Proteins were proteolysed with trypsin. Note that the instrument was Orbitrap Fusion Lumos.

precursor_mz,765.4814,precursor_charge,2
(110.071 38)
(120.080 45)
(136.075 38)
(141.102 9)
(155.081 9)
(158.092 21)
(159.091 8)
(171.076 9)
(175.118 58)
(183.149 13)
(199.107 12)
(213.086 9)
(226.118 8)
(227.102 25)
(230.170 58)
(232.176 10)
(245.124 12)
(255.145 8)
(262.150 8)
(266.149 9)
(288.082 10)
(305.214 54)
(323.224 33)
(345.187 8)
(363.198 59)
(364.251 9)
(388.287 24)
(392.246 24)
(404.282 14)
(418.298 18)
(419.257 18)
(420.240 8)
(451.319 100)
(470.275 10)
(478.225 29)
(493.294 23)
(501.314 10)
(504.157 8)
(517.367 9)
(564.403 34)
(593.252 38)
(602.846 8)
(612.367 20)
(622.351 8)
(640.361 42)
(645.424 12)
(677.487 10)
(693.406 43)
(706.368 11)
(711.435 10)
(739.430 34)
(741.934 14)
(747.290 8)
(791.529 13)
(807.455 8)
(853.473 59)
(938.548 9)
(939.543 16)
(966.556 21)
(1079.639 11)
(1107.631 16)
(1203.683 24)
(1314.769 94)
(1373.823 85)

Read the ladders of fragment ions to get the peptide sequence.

A neutral mass of 1528.948 Da follows from the precursor at m/z 765.4814 with charge 2+.

The y series goes from the C-terminus, and its starting value is water plus a proton (19.018):
y1 451.319: +432.301 = K(+304.21)
y2 564.403: +113.084 = L/I
y3 677.487: +113.084 = L/I
y4 791.529: +114.042 = N
From the last y ion to the intact peptide (MH+): 738.43 = unidentified residues

The b series goes from the N-terminus, and its starting value is a proton (1.007):
b1 392.246: +391.239 = S with the terminal +304.21
b2 493.294: +101.048 = T
b3 640.361: +147.067 = F
b4 739.430: +99.069 = V
b5 853.473: +114.043 = N
b6 966.556: +113.083 = L/I
b7 1079.639: +113.083 = L/I
Whole peptide (MH+, less water) minus the last b ion: 432.31 = K(+304.21)

For the matched peptide, (+304.21)-STFVNILK(+304.21), the calculated mass is 1528.947 Da. The ladders do not distinguish L from I.

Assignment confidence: 0.99
Ion assignments: 451.32 -> y1, 564.40 -> y2, 677.49 -> y3, 791.53 -> y4, 392.25 -> b1, 493.29 -> b2, 640.36 -> b3, 739.43 -> b4, 853.47 -> b5, 966.56 -> b6, 1079.64 -> b7, 622.35 -> b3-H2O, 364.25 -> a1, 612.37 -> a3, 711.44 -> a4, 120.08 -> imm F, 305.21 -> intact tag